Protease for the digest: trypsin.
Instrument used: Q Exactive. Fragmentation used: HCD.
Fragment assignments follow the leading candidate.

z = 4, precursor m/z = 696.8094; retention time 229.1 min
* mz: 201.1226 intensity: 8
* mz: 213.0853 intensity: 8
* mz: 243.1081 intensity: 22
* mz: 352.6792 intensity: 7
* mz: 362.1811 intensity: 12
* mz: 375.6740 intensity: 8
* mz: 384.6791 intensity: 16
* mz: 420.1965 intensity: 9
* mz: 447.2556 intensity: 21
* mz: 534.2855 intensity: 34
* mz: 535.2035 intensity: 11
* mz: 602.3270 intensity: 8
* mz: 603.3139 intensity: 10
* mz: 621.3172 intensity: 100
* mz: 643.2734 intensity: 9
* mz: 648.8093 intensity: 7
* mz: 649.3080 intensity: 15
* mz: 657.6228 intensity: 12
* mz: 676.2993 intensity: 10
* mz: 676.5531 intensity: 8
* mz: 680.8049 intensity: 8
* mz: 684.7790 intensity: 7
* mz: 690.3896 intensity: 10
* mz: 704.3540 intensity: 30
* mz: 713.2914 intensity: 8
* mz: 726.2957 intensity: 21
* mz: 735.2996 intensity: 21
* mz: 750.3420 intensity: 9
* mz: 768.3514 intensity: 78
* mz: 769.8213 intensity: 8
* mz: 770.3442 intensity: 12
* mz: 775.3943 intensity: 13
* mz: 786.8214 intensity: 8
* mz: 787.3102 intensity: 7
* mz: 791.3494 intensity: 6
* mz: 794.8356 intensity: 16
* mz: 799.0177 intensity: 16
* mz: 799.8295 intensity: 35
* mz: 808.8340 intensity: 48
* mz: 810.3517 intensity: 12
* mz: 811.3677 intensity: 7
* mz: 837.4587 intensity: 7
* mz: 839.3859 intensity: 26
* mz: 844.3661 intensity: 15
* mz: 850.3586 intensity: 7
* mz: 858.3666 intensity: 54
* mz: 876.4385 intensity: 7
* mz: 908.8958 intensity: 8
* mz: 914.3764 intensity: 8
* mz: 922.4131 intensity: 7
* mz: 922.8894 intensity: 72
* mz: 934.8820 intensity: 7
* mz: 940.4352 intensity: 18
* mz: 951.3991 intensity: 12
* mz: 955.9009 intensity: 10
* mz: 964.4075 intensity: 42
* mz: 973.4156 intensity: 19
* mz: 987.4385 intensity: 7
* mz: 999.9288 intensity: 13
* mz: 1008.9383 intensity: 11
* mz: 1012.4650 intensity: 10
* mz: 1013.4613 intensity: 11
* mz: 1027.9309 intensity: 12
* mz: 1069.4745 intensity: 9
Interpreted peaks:
243.1081 b3
352.6792 y8-CH4SO(2+)
375.6740 y8-H2O(2+)
384.6791 y8(2+)
420.1965 y9(2+)
447.2556 y5
534.2855 y6
621.3172 y7
649.3080 y13-H2O(2+)
680.8049 precursor-CH4SO(4+)
704.3540 y8-CH4SO
750.3420 y8-H2O
768.3514 y8
775.3943 y9-CH4SO
839.3859 y9
876.4385 y10-CH4SO
940.4352 y10
1027.9309 y19(2+)
1069.4745 y11
Call: AGNFGPSVWDEGLTFVETAM(ox)SSGGSVK, carrying a calcium ion in place of two protons (+37.947 Da) at an undetermined site, probability 40%; else something unlisted, probability 60%
Measured neutral mass: 2783.208 Da